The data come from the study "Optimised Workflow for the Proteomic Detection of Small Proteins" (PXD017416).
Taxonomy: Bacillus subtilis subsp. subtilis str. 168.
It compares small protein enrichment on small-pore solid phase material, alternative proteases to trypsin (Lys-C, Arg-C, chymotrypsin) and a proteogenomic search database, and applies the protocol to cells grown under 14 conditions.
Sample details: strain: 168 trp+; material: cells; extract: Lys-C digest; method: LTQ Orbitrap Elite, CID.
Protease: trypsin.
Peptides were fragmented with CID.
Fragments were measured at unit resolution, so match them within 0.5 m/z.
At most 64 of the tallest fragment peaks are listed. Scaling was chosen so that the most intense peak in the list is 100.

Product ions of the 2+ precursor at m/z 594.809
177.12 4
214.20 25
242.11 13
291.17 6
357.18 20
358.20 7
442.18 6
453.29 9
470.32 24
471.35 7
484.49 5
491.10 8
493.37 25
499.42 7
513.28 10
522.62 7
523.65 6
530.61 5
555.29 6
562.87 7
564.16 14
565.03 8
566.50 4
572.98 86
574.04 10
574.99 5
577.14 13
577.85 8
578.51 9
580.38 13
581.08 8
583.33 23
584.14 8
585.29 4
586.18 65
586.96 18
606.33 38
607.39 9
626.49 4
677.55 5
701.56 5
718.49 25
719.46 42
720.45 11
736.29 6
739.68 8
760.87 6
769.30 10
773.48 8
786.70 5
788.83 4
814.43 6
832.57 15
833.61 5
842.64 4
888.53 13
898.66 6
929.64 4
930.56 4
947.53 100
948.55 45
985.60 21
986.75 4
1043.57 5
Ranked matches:
1. (cam)-AIDLIDEAGSK (favoured, 70%)
2. (cam)-AIDLLDEAGSK (outside chance, 10%)
The I/L forms fit the peaks equally well.
Measured neutral mass: 1187.603 Da
Marked peaks for the leading candidate: {"291.17": "y3", "606.33": "y6", "719.46": "y7", "832.57": "y8", "947.53": "y9", "242.11": "b2", "357.18": "b3", "470.32": "b4", "583.33": "b5", "814.43": "y8-H2O", "930.56": "y9-NH3", "1043.57": "y10-NH3", "453.29": "b4-NH3", "214.20": "a2", "586.18": "precursor-H2O^2", "358.20": "b3 M+1", "471.35": "b4 M+1", "584.14": "b5 M+1", "607.39": "y6 M+1", "720.45": "y7 M+1", "833.61": "y8 M+1", "948.55": "y9 M+1"}